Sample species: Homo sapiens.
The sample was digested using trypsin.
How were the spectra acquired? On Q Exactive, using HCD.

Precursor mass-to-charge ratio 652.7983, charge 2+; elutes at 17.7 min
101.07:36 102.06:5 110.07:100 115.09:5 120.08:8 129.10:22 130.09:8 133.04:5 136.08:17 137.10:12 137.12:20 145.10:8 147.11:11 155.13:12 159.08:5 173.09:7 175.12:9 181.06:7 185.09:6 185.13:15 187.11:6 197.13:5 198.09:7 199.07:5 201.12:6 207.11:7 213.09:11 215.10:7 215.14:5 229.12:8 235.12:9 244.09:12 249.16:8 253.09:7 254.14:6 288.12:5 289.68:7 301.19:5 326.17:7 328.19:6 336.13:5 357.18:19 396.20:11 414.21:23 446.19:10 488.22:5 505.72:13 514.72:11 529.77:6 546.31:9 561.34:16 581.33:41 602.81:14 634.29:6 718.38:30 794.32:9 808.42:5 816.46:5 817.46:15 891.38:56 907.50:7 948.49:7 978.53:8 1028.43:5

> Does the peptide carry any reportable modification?
Yes. To be listed: carbamidomethylation on C5 and carbamidomethylation on C8.

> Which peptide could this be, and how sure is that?
YIHPC[Carbamidomethyl]EIC[Carbamidomethyl]GR [99%]

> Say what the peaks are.
175.12 is y(1), 634.29 is y(5), 794.32 is y(6), 891.38 is y(7), 446.19 is y(7)^2, 1028.43 is y(8), 514.72 is y(8)^2, 414.21 is b(3), 488.22 is y(4)-17, 505.72 is y(8)-18^2, 396.20 is b(3)-18, 249.16 is a(2), 102.06 is E immonium, 110.07 is H immonium, 133.04 is C(cam) immonium, 136.08 is Y immonium

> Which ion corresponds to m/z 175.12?
The peak at m/z 175.12 is the ion y(1), which here means the last residue (R), charge 1+.

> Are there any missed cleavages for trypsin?
Zero missed sites.